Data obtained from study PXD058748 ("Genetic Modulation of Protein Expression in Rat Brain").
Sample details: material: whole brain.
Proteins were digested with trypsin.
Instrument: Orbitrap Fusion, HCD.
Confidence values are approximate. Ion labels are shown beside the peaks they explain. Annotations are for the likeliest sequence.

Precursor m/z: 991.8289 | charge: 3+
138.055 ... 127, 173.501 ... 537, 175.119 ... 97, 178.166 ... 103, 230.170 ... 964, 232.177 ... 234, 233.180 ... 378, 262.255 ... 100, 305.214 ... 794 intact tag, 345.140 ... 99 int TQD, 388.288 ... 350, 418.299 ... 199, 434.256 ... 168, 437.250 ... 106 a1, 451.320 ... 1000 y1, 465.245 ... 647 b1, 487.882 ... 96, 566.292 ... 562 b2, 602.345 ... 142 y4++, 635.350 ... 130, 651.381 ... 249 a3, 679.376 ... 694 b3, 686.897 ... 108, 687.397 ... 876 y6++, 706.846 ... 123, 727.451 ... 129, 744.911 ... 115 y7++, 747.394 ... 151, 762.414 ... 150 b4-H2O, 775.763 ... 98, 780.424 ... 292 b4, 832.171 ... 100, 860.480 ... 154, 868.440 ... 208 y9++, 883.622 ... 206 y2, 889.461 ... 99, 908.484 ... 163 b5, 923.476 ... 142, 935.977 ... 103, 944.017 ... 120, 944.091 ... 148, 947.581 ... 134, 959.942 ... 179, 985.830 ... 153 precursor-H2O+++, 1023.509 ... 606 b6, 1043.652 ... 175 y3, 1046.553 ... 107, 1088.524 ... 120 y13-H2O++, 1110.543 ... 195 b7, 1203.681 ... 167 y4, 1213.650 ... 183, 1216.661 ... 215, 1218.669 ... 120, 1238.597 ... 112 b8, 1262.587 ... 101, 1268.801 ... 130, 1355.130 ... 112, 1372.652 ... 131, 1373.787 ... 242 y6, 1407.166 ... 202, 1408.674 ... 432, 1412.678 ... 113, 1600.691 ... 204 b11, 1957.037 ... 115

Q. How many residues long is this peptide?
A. The peptide is 17 residues long.

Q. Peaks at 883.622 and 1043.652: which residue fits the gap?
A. The residue matching the gap of 160.030 is cysteine (C) with carbamidomethylation, residue mass 160.031.

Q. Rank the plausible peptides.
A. [+304.2071]-C[+57.0215]TLTQDSQC[+57.0215]SDGLC[+57.0215]C[+57.0215]K[+304.2071]K[+304.2071] (confidence 0.99)

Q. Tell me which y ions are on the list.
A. y1, y2, y3, y4, y6, y7 and y9.

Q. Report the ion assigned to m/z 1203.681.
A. Peak at m/z 1203.681, assigned y4: the last 4 residues (CCKK), charge 1+.

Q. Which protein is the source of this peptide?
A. ADAM metallopeptidase domain 22 (Adam22, A0A8I5Y6E8), residues 474 to 490; the same sequence is also encoded elsewhere (other genes: 2).